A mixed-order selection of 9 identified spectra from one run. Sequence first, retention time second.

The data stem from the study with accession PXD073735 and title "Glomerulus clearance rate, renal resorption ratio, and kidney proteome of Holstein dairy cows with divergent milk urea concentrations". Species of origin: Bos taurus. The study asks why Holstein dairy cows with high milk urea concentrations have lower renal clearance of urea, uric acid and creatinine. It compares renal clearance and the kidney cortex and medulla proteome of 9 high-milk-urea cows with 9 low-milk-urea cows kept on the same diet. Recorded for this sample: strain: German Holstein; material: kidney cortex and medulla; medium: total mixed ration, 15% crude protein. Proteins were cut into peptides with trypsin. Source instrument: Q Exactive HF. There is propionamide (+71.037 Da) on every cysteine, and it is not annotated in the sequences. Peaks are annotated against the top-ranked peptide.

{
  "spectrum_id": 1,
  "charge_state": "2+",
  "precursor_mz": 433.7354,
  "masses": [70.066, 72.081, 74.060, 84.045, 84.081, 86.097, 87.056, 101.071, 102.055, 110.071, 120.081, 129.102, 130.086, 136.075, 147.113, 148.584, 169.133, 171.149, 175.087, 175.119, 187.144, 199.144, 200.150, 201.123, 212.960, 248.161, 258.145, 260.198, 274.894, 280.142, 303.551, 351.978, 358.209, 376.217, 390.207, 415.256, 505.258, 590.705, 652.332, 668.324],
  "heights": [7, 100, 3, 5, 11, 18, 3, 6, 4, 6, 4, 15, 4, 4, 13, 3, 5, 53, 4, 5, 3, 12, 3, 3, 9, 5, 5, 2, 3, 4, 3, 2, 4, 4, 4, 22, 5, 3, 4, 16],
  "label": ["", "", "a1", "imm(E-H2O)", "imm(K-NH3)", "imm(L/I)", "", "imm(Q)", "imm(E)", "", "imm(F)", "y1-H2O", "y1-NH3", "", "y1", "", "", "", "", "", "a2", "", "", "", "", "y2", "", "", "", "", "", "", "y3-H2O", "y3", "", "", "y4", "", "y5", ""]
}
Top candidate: TLFEQTK
Confidence: 0.99
Retention time: 22.7 min

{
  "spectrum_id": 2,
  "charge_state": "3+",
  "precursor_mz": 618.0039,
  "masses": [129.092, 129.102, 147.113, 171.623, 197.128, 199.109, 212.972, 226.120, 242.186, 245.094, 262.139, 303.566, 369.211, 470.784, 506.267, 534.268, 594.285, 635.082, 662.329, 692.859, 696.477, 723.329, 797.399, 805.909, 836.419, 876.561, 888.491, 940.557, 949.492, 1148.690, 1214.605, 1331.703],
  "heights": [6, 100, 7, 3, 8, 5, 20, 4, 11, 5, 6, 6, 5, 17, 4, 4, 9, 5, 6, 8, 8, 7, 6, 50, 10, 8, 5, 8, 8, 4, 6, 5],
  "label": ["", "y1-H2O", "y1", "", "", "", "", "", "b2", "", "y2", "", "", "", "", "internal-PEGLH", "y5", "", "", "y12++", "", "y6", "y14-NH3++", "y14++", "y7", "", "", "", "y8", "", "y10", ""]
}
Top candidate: LKPEGLHQLLEGFQDK
Confidence: 0.99
Retention time: 60.8 min

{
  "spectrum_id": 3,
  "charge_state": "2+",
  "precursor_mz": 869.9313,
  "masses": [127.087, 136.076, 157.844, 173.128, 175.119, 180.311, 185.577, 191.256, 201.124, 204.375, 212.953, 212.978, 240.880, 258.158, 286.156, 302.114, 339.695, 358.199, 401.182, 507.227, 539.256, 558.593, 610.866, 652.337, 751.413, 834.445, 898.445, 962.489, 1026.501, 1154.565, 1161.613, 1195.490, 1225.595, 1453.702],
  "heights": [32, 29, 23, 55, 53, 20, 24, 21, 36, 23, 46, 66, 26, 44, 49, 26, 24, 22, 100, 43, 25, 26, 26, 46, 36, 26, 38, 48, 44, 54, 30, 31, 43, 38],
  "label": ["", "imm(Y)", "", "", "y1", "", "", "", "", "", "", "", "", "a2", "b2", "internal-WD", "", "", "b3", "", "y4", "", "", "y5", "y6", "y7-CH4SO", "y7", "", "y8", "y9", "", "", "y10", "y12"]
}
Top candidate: VWDLAQQM(ox)VLNSYR
Confidence: 0.99
Retention time: 62.8 min

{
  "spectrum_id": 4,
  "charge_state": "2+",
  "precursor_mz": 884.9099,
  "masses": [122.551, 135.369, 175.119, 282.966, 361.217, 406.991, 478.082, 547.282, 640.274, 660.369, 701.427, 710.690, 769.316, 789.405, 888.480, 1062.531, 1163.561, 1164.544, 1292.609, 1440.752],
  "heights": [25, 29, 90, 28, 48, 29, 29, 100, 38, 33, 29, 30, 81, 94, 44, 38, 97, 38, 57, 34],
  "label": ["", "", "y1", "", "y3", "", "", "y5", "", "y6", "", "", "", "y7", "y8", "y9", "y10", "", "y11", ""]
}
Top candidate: FSNQETCVEIGESVR
Confidence: 0.99
Retention time: 43.7 min

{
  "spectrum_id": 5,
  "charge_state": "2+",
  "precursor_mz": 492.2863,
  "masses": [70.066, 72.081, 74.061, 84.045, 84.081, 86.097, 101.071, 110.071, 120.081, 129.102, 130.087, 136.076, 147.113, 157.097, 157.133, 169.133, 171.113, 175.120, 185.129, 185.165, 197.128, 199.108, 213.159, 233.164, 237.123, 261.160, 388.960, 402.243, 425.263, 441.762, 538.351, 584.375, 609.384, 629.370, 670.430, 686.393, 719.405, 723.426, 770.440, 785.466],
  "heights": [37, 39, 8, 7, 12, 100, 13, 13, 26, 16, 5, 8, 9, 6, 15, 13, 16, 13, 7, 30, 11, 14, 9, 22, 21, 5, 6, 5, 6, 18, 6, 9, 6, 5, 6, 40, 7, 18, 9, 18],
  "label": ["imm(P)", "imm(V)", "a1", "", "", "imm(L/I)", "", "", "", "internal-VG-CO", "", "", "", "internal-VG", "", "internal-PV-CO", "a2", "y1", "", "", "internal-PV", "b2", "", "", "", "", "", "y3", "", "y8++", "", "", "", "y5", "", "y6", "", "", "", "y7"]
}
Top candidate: TPVGNLLNR
Confidence: 0.99
Retention time: 40.2 min

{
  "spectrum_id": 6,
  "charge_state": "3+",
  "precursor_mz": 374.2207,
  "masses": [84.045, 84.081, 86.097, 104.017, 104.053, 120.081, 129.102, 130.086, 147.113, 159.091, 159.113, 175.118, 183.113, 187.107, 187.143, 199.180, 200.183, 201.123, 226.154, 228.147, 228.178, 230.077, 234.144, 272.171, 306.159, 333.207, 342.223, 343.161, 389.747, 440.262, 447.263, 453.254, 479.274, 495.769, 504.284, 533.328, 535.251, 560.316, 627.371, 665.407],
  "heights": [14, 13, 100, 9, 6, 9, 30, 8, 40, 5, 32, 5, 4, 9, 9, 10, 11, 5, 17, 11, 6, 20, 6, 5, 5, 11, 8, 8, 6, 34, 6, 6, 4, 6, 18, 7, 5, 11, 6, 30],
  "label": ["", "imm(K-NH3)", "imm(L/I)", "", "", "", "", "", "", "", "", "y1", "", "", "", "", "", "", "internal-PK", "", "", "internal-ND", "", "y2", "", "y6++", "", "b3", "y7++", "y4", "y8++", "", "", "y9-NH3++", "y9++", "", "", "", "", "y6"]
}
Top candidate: INDLPKPAPR
Confidence: 0.99
Retention time: 24.0 min

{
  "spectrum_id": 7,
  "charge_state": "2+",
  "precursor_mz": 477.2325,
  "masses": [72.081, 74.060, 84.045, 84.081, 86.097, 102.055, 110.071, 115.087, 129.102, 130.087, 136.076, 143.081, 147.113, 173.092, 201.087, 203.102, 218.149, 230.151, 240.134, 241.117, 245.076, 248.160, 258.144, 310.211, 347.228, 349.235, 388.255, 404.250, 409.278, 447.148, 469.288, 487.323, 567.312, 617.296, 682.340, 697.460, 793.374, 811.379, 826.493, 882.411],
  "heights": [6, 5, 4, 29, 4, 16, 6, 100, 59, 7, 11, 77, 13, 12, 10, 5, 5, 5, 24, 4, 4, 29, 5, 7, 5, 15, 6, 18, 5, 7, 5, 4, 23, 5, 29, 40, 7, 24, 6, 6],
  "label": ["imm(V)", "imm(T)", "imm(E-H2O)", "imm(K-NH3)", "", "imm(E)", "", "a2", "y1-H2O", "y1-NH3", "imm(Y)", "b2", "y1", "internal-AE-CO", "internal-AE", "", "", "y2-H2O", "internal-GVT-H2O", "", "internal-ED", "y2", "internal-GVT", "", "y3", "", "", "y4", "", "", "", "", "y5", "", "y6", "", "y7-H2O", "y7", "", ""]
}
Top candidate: AAEDYGVTK
Confidence: 0.99
Retention time: 19.1 min

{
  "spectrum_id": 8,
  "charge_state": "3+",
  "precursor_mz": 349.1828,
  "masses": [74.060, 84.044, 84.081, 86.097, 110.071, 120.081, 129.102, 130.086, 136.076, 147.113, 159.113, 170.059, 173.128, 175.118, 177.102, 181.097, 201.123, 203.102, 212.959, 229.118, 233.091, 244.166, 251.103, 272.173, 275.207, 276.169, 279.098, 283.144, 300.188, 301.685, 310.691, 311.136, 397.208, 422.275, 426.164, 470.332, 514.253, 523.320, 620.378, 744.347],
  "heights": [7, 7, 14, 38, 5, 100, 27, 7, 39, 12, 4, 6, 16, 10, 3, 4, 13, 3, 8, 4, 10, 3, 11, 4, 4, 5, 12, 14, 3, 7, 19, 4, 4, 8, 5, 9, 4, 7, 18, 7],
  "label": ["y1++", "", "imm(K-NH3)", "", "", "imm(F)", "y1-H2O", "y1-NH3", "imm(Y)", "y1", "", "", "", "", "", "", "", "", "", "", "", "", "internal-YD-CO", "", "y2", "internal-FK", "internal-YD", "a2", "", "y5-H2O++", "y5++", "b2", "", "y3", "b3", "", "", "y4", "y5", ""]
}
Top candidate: FYDPTFKK
Confidence: 0.99
Retention time: 30.4 min

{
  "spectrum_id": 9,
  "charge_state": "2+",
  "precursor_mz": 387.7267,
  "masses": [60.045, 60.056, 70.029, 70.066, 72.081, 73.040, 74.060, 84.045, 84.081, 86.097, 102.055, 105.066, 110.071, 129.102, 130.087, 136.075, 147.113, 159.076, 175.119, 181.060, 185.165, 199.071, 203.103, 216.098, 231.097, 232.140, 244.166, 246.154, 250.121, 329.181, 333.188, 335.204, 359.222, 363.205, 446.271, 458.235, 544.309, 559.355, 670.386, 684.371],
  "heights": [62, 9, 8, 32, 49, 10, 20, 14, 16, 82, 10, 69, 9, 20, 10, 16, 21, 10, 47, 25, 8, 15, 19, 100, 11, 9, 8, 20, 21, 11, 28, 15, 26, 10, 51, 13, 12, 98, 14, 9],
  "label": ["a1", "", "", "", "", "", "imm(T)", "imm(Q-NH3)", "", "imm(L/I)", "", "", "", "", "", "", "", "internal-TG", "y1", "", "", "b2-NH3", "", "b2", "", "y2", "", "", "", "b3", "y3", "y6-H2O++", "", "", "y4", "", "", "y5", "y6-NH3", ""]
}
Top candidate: SQLLTGR
Confidence: 0.95
Retention time: 21.3 min